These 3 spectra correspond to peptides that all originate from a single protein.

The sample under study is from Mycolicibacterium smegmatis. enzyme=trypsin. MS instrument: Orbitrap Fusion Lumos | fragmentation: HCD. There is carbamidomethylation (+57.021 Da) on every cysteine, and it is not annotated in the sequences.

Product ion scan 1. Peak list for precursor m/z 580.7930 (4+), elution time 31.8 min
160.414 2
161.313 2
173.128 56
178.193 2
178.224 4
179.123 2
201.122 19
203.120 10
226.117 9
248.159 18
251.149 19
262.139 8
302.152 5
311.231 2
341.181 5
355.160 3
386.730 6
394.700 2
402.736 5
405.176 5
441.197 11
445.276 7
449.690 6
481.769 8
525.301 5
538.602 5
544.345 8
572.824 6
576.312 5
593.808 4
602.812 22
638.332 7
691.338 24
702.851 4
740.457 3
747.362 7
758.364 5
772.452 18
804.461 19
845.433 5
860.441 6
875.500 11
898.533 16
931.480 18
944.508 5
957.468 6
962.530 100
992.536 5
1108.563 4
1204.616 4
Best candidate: HLPLDDPQEAPDGYPIKADTK
Assignment confidence: 99%
Runners-up: none found
Assigned peaks: 248.16 is y2, 251.15 is b2, 355.16 is internal PQE, 386.73 is y7++, 394.70 is b7++, 441.20 is internal PLDD, 525.30 is internal PIKAD, 576.31 is b5, 593.81 is y11-H2O++, 602.81 is y11++, 638.33 is y12++, 691.34 is b6, 702.85 is y13++, 758.36 is y14-NH3++, 772.45 is y7, 992.54 is y9, 1204.62 is y11

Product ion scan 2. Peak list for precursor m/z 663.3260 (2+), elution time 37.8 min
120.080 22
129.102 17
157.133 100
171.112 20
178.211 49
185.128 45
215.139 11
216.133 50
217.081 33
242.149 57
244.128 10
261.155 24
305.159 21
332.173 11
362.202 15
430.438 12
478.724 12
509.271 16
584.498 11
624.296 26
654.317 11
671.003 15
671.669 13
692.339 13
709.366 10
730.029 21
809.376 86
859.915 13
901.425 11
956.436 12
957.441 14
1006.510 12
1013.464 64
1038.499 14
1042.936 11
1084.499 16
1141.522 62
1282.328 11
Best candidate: AIGAGFGQDFTGGK
Assignment confidence: 99%
Runners-up: none found
Assigned peaks: 120.08 is imm F, 129.10 is y1-H2O, 157.13 is a2, 171.11 is internal IG, 185.13 is b2, 242.15 is b3, 244.13 is y3-NH3, 261.16 is y3, 362.20 is y4, 478.72 is y9++, 509.27 is y5, 624.30 is y6, 654.32 is p-H2O++, 809.38 is y8, 956.44 is y9, 1013.46 is y10, 1084.50 is y11, 1141.52 is y12

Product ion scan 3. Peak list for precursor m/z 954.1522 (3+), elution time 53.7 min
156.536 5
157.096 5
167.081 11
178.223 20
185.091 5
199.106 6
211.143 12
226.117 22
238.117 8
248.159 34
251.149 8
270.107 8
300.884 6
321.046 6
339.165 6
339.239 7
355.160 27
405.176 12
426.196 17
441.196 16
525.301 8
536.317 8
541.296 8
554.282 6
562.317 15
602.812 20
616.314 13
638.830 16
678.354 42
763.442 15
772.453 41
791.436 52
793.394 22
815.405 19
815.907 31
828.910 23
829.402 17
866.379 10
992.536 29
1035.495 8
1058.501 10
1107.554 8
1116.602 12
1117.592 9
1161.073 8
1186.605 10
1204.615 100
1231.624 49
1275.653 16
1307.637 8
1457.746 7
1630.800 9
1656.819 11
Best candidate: PSATALHLPLDDPQEAPDGYPIKADTK
Assignment confidence: 99%
Runners-up: none found
Assigned peaks: 157.10 is a2, 167.08 is b2-H2O, 185.09 is b2, 211.14 is internal LP, 226.12 is internal PQ, 238.12 is b3-H2O, 248.16 is y2, 251.15 is internal LH, 270.11 is internal PDG, 339.17 is b4-H2O, 339.24 is internal PIK, 355.16 is internal PQE, 426.20 is internal PQEA, 441.20 is internal PLDD, 525.30 is internal PIKAD, 541.30 is b6, 554.28 is y10++, 562.32 is y5, 602.81 is y11++, 616.31 is b12++, 678.35 is b7, 763.44 is a8, 772.45 is y7, 791.44 is b8, 793.39 is b15++, 815.41 is y15++, 815.91 is y15++ 13C, 828.91 is b16++, 992.54 is y9, 1035.50 is y19++, 1107.55 is y10, 1116.60 is b11, 1186.61 is y11-H2O, 1204.62 is y11, 1231.62 is b12, 1275.65 is y12, 1656.82 is b16

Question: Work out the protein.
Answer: LGFP repeat protein (MSMEG_2739, A0QVY4).

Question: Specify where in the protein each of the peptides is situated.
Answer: AIGAGFGQDFTGGK (68-81), PSATALHLPLDDPQEAPDGYPIKADTK (749-775), HLPLDDPQEAPDGYPIKADTK (755-775).

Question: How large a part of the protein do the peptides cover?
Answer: 41 of 811 amino acid residues (5%).